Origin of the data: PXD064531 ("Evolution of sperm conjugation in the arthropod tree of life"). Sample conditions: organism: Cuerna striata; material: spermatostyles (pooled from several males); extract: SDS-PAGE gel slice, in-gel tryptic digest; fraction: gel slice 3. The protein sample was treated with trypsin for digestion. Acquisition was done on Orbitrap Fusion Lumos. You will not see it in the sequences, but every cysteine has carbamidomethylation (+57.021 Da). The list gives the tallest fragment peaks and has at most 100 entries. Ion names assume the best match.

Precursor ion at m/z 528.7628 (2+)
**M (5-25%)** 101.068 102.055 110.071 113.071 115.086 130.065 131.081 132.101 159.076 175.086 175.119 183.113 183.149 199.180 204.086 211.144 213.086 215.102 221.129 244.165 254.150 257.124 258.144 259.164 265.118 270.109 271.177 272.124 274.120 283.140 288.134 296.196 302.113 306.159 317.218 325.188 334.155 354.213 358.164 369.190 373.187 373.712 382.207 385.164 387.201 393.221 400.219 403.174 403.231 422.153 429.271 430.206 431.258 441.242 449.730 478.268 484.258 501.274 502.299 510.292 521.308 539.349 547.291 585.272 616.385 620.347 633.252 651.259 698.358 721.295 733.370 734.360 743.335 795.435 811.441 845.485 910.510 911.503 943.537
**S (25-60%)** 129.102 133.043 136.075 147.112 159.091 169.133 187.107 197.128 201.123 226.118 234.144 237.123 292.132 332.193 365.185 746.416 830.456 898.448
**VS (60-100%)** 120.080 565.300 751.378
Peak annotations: 147.112 = y1 +K; 234.144 = y2 +S; 365.185 = y3 +M; 478.268 = y4 +I; 565.300 = y5 +S; 751.378 = y6 +W; 898.448 = y7 +F; 449.730 = y7^2; 159.076 = b2 +GT; 129.102 = y1-H2O; 547.291 = y5-H2O; 733.370 = y6-H2O; 734.360 = y6-NH3; 288.134 = b3-H2O; 131.081 = a2; 369.190 = int. WSI-H2O; 387.201 = int. WSI; 120.080 = immonium F; 159.091 = immonium W
Shortlist:
1) GTFWSIMSK - 0.99
PTMs: none
Mass error: +0.0 ppm
Intensity explained: 35%
Bonds covered: 7 of 8
Protein: MORN repeat-containing protein 5 (g.29835, A0A1B6EN50)
Residues: 286-294
Precursor neutral mass: 1055.511 Da